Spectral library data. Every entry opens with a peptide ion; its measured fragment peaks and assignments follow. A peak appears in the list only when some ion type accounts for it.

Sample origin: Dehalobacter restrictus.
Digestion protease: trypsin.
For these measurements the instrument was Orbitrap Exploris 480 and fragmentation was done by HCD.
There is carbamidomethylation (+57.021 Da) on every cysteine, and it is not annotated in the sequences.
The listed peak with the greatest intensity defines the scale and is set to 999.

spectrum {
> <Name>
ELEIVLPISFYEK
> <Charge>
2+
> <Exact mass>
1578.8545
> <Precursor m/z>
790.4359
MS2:
m/z=120.08, I=100 [imm F];
m/z=129.10, I=68 [y1-H2O];
m/z=130.09, I=27 [y1-NH3];
m/z=136.08, I=35 [imm Y];
m/z=147.11, I=63 [y1];
m/z=183.15, I=77 [internal LP-CO];
m/z=185.16, I=60 [internal IV-CO];
m/z=201.12, I=35 [internal IS];
m/z=211.14, I=61 [internal LP];
m/z=213.16, I=63 [internal IV];
m/z=215.14, I=539 [a2];
m/z=225.12, I=243 [b2-H2O];
m/z=235.11, I=23 [internal SF];
m/z=243.13, I=447 [b2];
m/z=258.15, I=27 [y2-H2O];
m/z=276.15, I=45 [y2];
m/z=280.17, I=37 [internal PIS-H2O];
m/z=298.18, I=72 [internal PIS];
m/z=324.19, I=47 [internal EIV-H2O];
m/z=342.20, I=134 [internal EIV];
m/z=344.18, I=23 [a3];
m/z=354.17, I=276 [b3-H2O];
m/z=356.22, I=46 [internal LEI];
m/z=372.18, I=527 [b3];
m/z=398.17, I=34 [internal SFY];
m/z=439.22, I=140 [y3];
m/z=442.23, I=38 [y7++];
m/z=445.24, I=83 [internal PISF];
m/z=455.29, I=57 [internal LEIV];
m/z=457.27, I=40 [a4];
m/z=467.25, I=176 [b4-H2O];
m/z=485.26, I=188 [b4];
m/z=527.21, I=25 [internal SFYE];
m/z=556.33, I=34 [a5];
m/z=566.32, I=48 [b5-H2O];
m/z=584.33, I=103 [b5];
m/z=586.29, I=109 [y4];
m/z=608.31, I=60 [internal PISFY];
m/z=673.32, I=274 [y5];
m/z=737.35, I=113 [internal PISFYE];
m/z=865.45, I=41 [y7-H2O];
m/z=883.46, I=999 [y7];
m/z=978.53, I=23 [y8-H2O];
m/z=996.54, I=473 [y8];
m/z=1095.61, I=318 [y9];
m/z=1208.69, I=128 [y10];
m/z=1337.73, I=65 [y11]
}
Estimated confidence: 99%

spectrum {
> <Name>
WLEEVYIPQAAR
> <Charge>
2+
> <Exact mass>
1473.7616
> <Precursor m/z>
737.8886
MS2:
m/z=136.08, I=105 [imm Y];
m/z=159.09, I=999 [imm W];
m/z=175.12, I=41 [y1];
m/z=272.18, I=265 [a2];
m/z=300.17, I=165 [b2];
m/z=401.22, I=52 [a3];
m/z=429.22, I=46 [b3];
m/z=525.28, I=87 [y5-NH3];
m/z=542.30, I=352 [y5];
m/z=655.39, I=101 [y6];
m/z=657.32, I=219 [b5];
m/z=818.45, I=343 [y7];
m/z=917.52, I=141 [y8];
m/z=1157.60, I=38 [y10-H2O];
m/z=1175.60, I=322 [y10];
m/z=1288.69, I=77 [y11]
}
Estimated confidence: 99%

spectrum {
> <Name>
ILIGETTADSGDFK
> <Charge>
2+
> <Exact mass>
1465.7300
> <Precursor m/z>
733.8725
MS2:
m/z=120.08, I=485 [imm F];
m/z=129.10, I=354 [y1-H2O];
m/z=130.09, I=133 [y1-NH3];
m/z=147.11, I=291 [y1];
m/z=199.18, I=999 [a2];
m/z=227.18, I=780 [b2];
m/z=294.18, I=222 [y2];
m/z=300.16, I=98 [internal IGE];
m/z=466.23, I=95 [y4];
m/z=553.26, I=299 [y5];
m/z=668.29, I=184 [y6];
m/z=739.33, I=184 [y7];
m/z=840.37, I=170 [y8];
m/z=941.42, I=281 [y9];
m/z=1070.46, I=107 [y10];
m/z=1127.48, I=765 [y11];
m/z=1240.57, I=342 [y12]
}
Estimated confidence: 99%

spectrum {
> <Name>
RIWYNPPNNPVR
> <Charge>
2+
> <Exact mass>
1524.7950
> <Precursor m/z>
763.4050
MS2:
m/z=112.09, I=102 [imm R-NH3];
m/z=157.11, I=183 [y1-H2O];
m/z=158.09, I=79 [y1-NH3];
m/z=159.09, I=52 [imm W];
m/z=175.12, I=584 [y1];
m/z=253.17, I=78 [b2-NH3];
m/z=354.21, I=161 [y3-NH3];
m/z=371.24, I=79 [y3];
m/z=397.22, I=50 [y7++];
m/z=423.20, I=69 [internal NPPN];
m/z=439.25, I=51 [b3-NH3];
m/z=468.26, I=66 [y4-NH3];
m/z=619.32, I=158 [internal PPNNPV];
m/z=696.38, I=55 [y6];
m/z=705.39, I=74 [a5];
m/z=716.35, I=145 [b5-NH3];
m/z=733.38, I=495 [b5];
m/z=754.40, I=64 [p-H2O++];
m/z=754.89, I=999 [p-NH3++];
m/z=776.40, I=147 [y7-NH3];
m/z=793.43, I=424 [y7];
m/z=890.45, I=52 [y8-NH3];
m/z=907.48, I=126 [y8];
m/z=1041.53, I=86 [b8];
m/z=1070.54, I=113 [y9];
m/z=1127.57, I=58 [a9];
m/z=1138.54, I=82 [b9-NH3];
m/z=1155.57, I=247 [b9];
m/z=1256.62, I=192 [y10];
m/z=1323.69, I=176 [a11];
m/z=1351.69, I=133 [b11];
m/z=1369.70, I=174 [y11]
}
Estimated confidence: 99%

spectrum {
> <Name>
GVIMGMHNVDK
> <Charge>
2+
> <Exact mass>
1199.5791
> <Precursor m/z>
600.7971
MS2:
m/z=110.07, I=139 [imm H];
m/z=129.10, I=903 [a2];
m/z=130.09, I=117 [y1-NH3];
m/z=147.11, I=192 [y1];
m/z=157.10, I=343 [b2];
m/z=185.17, I=35 [internal VI-CO];
m/z=186.12, I=16 [internal NV-CO];
m/z=189.07, I=26 [internal MG];
m/z=213.16, I=15 [internal VI];
m/z=214.12, I=22 [internal NV];
m/z=217.14, I=244 [internal IM-CO];
m/z=244.13, I=25 [y2-H2O];
m/z=245.13, I=58 [internal IM];
m/z=252.11, I=101 [internal HN];
m/z=262.14, I=159 [y2];
m/z=269.11, I=19 [internal MH];
m/z=270.18, I=470 [b3];
m/z=302.15, I=45 [internal IMG];
m/z=306.66, I=21 [y5++];
m/z=326.13, I=79 [internal GMH];
m/z=351.18, I=56 [internal HNV];
m/z=361.21, I=29 [y3];
m/z=372.18, I=22 [y6++];
m/z=383.15, I=25 [internal MHN];
m/z=400.69, I=93 [y7++];
m/z=440.17, I=157 [internal GMHN];
m/z=457.17, I=87 [internal MGMH];
m/z=457.70, I=14 [y8-NH3++];
m/z=458.22, I=34 [y4-NH3];
m/z=466.21, I=405 [y8++];
m/z=475.25, I=264 [y4];
m/z=482.22, I=27 [internal MHNV];
m/z=522.75, I=142 [y9++];
m/z=594.30, I=46 [y5-H2O];
m/z=595.28, I=49 [y5-NH3];
m/z=612.31, I=335 [y5];
m/z=698.35, I=20 [a7];
m/z=726.34, I=38 [b7];
m/z=743.35, I=136 [y6];
m/z=782.36, I=46 [y7-H2O];
m/z=800.37, I=999 [y7];
m/z=840.39, I=37 [b8];
m/z=913.40, I=61 [y8-H2O];
m/z=914.39, I=70 [y8-NH3];
m/z=931.41, I=887 [y8];
m/z=939.45, I=26 [b9];
m/z=1026.48, I=20 [y9-H2O];
m/z=1027.48, I=30 [y9-NH3];
m/z=1044.50, I=269 [y9];
m/z=1054.48, I=38 [b10]
}
Estimated confidence: 99%